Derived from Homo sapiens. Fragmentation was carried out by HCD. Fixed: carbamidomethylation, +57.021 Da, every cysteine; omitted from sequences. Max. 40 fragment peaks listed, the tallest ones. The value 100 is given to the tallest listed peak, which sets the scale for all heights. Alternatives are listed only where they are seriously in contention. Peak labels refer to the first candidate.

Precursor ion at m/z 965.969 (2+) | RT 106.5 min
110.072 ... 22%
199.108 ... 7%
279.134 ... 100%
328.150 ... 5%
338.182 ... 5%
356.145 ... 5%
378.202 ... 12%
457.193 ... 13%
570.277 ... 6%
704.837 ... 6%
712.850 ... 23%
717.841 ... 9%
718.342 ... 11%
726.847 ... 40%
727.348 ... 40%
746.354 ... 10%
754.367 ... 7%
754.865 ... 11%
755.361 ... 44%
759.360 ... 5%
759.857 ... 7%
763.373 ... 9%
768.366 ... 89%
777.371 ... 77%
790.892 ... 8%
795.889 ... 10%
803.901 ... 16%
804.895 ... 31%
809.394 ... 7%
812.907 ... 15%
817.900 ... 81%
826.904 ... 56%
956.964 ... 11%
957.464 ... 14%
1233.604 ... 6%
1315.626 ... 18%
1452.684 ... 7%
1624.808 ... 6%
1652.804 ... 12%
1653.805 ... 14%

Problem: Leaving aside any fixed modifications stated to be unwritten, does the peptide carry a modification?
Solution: Modifications to report: none.

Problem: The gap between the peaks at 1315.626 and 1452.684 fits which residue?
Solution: Gap of 137.058 observed, consistent with residue mass 137.059 for histidine (H).

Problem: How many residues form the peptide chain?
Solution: 16 residues in total.

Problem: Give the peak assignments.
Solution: y(2) 279.134, b(13)-H2O++ 768.366, b(14)-H2O++ 817.900, b(13)++ 777.371, b(14)++ 826.904, b(12)++ M+1 727.348, b(12)++ 726.847, imm(H) 110.072, b(11) 1315.626, precursor-NH3++ 957.464, b(14) M+1 1653.805, b(4) 457.193, b(14) 1652.804, y(3) 378.202, b(12)-H2O++ M+1 718.342, precursor-H2O++ 956.964, b(12)-H2O++ 717.841, y(6) 763.373, b(2) 199.108, b(12) 1452.684, a(14) 1624.808, y(10) 1233.604, b(5) 570.277, int. PEE 356.145, b(3) 328.150, int. HTV 338.182

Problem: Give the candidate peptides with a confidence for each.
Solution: TPEELQAERNFHTVPY
Est. probability: 0.99